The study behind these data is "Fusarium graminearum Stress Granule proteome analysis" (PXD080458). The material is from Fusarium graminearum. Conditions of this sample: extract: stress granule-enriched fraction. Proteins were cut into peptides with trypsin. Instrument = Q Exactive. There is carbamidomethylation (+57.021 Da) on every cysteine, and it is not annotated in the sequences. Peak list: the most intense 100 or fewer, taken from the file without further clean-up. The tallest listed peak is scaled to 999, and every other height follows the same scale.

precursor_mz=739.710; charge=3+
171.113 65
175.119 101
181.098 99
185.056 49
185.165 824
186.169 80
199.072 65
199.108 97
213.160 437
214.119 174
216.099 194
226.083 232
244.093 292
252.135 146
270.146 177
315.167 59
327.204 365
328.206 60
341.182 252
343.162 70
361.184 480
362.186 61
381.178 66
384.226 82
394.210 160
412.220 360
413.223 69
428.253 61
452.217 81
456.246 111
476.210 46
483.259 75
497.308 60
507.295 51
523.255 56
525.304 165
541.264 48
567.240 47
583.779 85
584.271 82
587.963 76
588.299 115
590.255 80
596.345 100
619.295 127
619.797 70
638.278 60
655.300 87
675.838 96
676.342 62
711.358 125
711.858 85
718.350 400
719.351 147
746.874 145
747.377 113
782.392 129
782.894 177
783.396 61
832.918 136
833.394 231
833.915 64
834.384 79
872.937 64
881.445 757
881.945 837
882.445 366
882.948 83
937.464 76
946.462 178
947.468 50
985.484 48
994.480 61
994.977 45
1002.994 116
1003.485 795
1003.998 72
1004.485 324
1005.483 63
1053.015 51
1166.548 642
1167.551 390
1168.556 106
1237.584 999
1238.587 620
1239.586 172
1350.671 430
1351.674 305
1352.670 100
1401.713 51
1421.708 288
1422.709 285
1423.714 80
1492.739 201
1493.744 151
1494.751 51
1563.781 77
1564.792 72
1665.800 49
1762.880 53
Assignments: [(175.119, "y1+ +R"), (361.184, "y3+ +GE"), (181.098, "y3++"), (476.210, "y4+ +D"), (590.255, "y5+ +N"), (718.350, "y6+ +K"), (946.462, "y8+ +LD"), (1003.485, "y9+ +G"), (1166.548, "y10+ +Y"), (583.779, "y10++"), (1237.584, "y11+ +A"), (619.295, "y11++"), (1350.671, "y12+ +I"), (675.838, "y12++"), (1421.708, "y13+ +A"), (711.358, "y13++"), (1492.739, "y14+ +A"), (746.874, "y14++"), (1563.781, "y15+ +A"), (782.392, "y15++"), (832.918, "y16++ +T"), (881.445, "y17++ +P"), (1002.994, "y19++ +NE"), (213.160, "b2+ +IV"), (327.204, "b3+ +N"), (456.246, "b4+ +E"), (872.937, "y17-NH3++"), (994.480, "y19-NH3++"), (185.165, "a2+"), (428.253, "a4+"), (171.113, "int(GL)"), (199.108, "int(PT)"), (214.119, "int(VN)"), (216.099, "int(NE-CO)"), (226.083, "int(NE-H2O)"), (244.093, "int(NE)"), (252.135, "int(PTA-H2O)"), (270.146, "int(PTA)"), (315.167, "int(TAAA)"), (341.182, "int(PTAA)"), (343.162, "int(VNE)"), (412.220, "int(PTAAA)"), (525.304, "int(PTAAAI)"), (186.169, "a2+ isotope"), (328.206, "b3+ isotope"), (362.186, "y3+ isotope"), (413.223, "int(PTAAA) isotope"), (619.797, "y11++ isotope"), (676.342, "y12++ isotope"), (711.858, "y13++ isotope"), (719.351, "y6+ isotope"), (747.377, "y14++ isotope"), (782.894, "y15++ isotope"), (783.396, "y15++ 2nd isotope"), (881.945, "y17++ isotope"), (882.445, "y17++ 2nd isotope"), (882.948, "y17++ 3rd isotope"), (947.468, "y8+ isotope"), (994.977, "y19-NH3++ isotope"), (1004.485, "y9+ isotope"), (1005.483, "y9+ 2nd isotope"), (1167.551, "y10+ isotope"), (1168.556, "y10+ 2nd isotope"), (1238.587, "y11+ isotope"), (1239.586, "y11+ 2nd isotope"), (1351.674, "y12+ isotope"), (1352.670, "y12+ 2nd isotope"), (1422.709, "y13+ isotope"), (1423.714, "y13+ 2nd isotope"), (1493.744, "y14+ isotope"), (1494.751, "y14+ 2nd isotope"), (1564.792, "y15+ isotope")]
Rank 1: IVNEPTAAAIAYGLDKNDGER
Confidence in the match: 0.99
Formula: C95H153N27O34
Backbone bonds with an ion: 17 of 20
Species: Gibberella zeae
Observed mass: 2216.108 Da